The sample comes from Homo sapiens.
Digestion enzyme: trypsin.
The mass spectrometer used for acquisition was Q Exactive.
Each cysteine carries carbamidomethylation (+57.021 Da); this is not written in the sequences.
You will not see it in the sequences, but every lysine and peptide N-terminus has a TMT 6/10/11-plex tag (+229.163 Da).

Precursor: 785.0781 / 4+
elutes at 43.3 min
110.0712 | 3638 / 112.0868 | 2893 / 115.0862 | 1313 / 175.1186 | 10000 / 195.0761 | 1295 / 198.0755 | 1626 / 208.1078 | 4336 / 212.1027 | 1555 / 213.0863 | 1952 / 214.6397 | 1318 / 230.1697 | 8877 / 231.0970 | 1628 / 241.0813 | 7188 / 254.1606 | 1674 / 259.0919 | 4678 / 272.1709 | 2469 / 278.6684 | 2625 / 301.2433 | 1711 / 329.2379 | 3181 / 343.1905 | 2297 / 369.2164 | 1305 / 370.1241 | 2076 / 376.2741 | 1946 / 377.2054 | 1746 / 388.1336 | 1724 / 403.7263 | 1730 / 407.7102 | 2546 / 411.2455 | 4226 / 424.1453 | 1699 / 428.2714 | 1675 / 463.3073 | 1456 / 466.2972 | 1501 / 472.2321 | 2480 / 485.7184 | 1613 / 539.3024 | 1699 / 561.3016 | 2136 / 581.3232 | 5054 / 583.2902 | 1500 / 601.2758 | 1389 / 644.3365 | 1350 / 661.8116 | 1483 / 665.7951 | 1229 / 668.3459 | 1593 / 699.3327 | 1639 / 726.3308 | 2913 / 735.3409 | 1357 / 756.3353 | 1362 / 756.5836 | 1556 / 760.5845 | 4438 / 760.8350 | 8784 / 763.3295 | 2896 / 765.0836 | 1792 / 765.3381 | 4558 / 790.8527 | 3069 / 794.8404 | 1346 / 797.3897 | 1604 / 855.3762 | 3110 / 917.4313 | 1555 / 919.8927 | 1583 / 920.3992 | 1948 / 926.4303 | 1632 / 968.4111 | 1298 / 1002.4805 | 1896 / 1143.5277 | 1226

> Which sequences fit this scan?
VHDRS[+79.9663]EEEEEEEEEEEEEQPRR
Conf.: very strong, 99%

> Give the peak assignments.
110.0712: Imm-H, 112.0868: Imm-R-NH3, 175.1186: y(1), 214.6397: y(3) 2+, 230.1697: cleaved tag, 231.0970: internal EE-CO, 241.0813: internal EE-H2O, 254.1606: internal PR, 259.0919: internal EE, 278.6684: y(4) 2+, 301.2433: a(1), 329.2379: b(1), 343.1905: y(5) 2+, 369.2164: b(4) 2+, 370.1241: internal EEE-H2O, 388.1336: internal EEE, 403.7263: b(5)-H3PO4 2+, 407.7102: y(6) 2+, 411.2455: y(3)-NH3, 428.2714: y(3), 466.2972: b(2), 472.2321: y(7) 2+, 539.3024: y(4)-NH3, 581.3232: b(3), 601.2758: y(9) 2+, 661.8116: b(9)-H3PO4 2+, 665.7951: y(10) 2+, 668.3459: y(5)-NH3, 726.3308: b(10)-H3PO4 2+, 760.5845: precursor-H3PO4 4+, 760.8350: precursor-H3PO4 4+ 13C, 790.8527: b(11)-H3PO4 2+, 794.8404: y(12) 2+, 797.3897: y(6)-NH3, 855.3762: b(12)-H3PO4 2+, 919.8927: b(13)-H3PO4 2+, 920.3992: b(13)-H3PO4 2+ 13C, 926.4303: y(7)-NH3